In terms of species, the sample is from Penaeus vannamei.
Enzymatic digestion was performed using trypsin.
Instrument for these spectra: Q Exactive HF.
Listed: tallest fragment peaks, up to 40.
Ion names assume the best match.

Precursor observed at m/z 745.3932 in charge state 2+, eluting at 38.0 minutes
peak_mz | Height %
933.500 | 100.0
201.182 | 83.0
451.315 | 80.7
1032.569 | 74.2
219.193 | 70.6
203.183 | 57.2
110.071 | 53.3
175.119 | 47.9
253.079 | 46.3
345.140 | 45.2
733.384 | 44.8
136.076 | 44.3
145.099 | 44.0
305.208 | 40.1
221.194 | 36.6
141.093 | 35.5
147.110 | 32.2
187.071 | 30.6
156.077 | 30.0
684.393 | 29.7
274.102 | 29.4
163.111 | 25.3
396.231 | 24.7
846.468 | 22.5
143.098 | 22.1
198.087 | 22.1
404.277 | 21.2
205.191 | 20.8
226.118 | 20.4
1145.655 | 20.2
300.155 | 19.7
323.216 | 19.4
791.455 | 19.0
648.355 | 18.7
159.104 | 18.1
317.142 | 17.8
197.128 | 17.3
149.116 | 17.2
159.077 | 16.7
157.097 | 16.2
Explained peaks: 175.119 -> y1 | 733.384 -> y6 | 846.468 -> y7 | 933.500 -> y8 | 1032.569 -> y9 | 1145.655 -> y10 | 159.077 -> b2 | 345.140 -> b4 | 198.087 -> b3-H2O | 274.102 -> int SGE | 300.155 -> int GEI
Proposed sequence: ASGEIVSITQVTER
Conf.: 99%
Mods: none; Chemical formula: C62H108N18O24; Calculated monoisotopic mass: 1488.7784 Da; Error: -4.4 ppm; Neutral mass: 1488.772 Da; Residues whose order the peaks leave open: A1-S2, G3-E4, T9-E13